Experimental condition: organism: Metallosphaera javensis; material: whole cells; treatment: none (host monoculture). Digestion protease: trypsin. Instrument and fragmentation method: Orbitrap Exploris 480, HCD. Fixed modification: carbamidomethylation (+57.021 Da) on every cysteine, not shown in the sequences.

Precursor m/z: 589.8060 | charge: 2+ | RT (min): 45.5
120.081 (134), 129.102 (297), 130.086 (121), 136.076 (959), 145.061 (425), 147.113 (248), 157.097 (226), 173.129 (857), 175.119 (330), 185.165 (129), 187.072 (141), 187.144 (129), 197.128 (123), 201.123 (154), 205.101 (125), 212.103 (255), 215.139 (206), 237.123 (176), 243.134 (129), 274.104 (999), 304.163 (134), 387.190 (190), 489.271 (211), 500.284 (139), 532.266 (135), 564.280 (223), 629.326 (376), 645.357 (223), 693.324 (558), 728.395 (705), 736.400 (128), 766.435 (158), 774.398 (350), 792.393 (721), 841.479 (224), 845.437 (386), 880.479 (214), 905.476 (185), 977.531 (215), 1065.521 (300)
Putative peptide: LGYAELVEER - almost certain, 99%
Modified residues: none
Calculated mass: 1177.5979 Da
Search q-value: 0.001
Precursor neutral mass: 1177.597 Da
Annotation:
136.076  Imm-Y
175.119  y(1)
304.163  y(2)
629.326  b(6)-18
645.357  y(5)
728.395  b(7)-18
774.398  y(6)
845.437  y(7)
1065.521  y(9)